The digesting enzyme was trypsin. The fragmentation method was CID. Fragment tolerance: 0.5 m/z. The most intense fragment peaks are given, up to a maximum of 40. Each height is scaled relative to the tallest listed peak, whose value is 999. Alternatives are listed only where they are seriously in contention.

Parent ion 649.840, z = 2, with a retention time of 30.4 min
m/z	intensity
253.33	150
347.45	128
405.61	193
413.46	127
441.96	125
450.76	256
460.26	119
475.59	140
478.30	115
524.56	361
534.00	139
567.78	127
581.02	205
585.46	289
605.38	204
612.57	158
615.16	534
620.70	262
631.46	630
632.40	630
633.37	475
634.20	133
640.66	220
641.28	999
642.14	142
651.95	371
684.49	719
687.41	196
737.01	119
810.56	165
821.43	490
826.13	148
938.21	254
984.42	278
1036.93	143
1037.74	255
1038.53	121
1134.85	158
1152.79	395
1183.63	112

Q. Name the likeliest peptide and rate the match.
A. YAQDHPILVDK
Reliability: 0.99
Lower-ranked matches: nothing close

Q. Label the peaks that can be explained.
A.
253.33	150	none
347.45	128	none
405.61	193	none
413.46	127	b(7)(2+)
441.96	125	none
450.76	256	none
460.26	119	b(4)-H2O
475.59	140	none
478.30	115	b(4)
524.56	361	none
534.00	139	none
567.78	127	none
581.02	205	none
585.46	289	none
605.38	204	none
612.57	158	none
615.16	534	b(5)
620.70	262	none
631.46	630	none
632.40	630	none
633.37	475	none
634.20	133	none
640.66	220	precursor-H2O(2+)
641.28	999	none
642.14	142	none
651.95	371	none
684.49	719	y(6)
687.41	196	none
737.01	119	none
810.56	165	none
821.43	490	y(7)
826.13	148	none
938.21	254	none
984.42	278	none
1036.93	143	none
1037.74	255	b(9)
1038.53	121	none
1134.85	158	none
1152.79	395	b(10)
1183.63	112	none

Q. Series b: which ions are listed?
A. b4, b5, b7, b9 and b10.

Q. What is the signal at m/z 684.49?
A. The signal at m/z 684.49 is annotated y(6): the last 6 residues (PILVDK), charge 1+.